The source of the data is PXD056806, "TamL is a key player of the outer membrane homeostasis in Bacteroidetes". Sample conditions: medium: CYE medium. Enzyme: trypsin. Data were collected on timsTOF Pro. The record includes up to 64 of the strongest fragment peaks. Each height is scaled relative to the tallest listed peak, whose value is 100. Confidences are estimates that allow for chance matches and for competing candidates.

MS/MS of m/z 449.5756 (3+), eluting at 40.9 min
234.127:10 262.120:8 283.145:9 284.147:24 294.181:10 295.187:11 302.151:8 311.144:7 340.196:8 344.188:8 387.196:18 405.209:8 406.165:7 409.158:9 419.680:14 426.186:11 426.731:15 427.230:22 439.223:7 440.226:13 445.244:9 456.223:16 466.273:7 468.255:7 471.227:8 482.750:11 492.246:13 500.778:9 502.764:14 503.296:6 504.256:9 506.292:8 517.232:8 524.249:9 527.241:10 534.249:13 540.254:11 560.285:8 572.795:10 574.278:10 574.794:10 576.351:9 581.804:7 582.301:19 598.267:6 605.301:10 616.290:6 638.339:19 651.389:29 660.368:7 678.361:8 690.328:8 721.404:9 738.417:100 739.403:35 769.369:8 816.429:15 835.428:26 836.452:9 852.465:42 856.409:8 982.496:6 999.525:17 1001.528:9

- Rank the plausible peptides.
  1) AIYFNSGKATFK - 0.99

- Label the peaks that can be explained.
  y7	738.417
y8	852.465
y6	651.389
y8-NH3	835.428
y11++	638.339
y9	999.525
y8++	426.731
y10-H2O++	572.795
y2	294.181
y5-H2O	576.351
y10++	581.804
y4	466.273
y9-NH3	982.496